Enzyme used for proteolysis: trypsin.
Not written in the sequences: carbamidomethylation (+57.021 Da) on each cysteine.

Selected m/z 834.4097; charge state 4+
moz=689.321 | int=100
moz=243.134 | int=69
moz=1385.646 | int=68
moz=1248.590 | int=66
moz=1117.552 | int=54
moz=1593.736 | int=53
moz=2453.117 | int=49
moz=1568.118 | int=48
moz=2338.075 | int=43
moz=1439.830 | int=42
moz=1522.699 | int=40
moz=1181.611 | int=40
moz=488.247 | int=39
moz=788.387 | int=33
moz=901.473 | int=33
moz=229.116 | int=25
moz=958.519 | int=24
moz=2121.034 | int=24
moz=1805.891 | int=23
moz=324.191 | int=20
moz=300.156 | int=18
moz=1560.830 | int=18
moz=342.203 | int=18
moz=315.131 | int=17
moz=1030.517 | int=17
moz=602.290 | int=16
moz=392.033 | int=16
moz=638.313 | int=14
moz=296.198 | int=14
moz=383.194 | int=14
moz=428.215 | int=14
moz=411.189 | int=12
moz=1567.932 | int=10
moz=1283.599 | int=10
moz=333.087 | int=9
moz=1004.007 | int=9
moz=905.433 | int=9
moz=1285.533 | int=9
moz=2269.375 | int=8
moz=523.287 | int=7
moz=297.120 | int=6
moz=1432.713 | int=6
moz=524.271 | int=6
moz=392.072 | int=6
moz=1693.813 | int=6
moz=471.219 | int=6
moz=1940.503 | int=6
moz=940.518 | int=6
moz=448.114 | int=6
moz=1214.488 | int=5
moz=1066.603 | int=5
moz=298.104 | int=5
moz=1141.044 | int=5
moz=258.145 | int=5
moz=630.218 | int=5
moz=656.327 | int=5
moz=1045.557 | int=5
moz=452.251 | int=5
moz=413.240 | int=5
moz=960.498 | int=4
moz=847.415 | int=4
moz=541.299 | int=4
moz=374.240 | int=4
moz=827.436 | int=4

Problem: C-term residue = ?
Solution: R (arginine).

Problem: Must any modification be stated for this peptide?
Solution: No modification to report.

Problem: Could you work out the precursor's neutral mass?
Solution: It comes to 3333.610 Da, via (m/z − 1.00728) × 4.

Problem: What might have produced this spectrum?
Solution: ELVQADLLDGCDSLLVAHHMSELVSNPSER
Match probability: 99%

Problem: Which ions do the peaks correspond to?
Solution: 689.321: y6, 243.134: b2, 1385.646: y12, 1248.590: y11, 1117.552: y10, 1593.736: y14, 2453.117: y22, 2338.075: y21, 1522.699: y13, 488.247: y4, 788.387: y7, 901.473: y8, 2121.034: y19, 1805.891: y16, 324.191: b3-H2O, 300.156: int. ADL, 342.203: b3, 315.131: int. QAD, 1030.517: y9, 602.290: y5, 638.313: b6-H2O, 428.215: int. QADL, 1283.599: y23++, 333.087: int. DGC, 523.287: b5-H2O, 524.271: b5-NH3, 471.219: y4-NH3, 448.114: int. DGCD, 1141.044: y20++, 656.327: b6, 452.251: b4-H2O, 413.240: int. ADLL, 541.299: b5

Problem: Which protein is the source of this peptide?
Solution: non-specific serine/threonine protein kinase (G4LW63), residues 564 to 593.

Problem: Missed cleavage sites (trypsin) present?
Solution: Zero missed sites.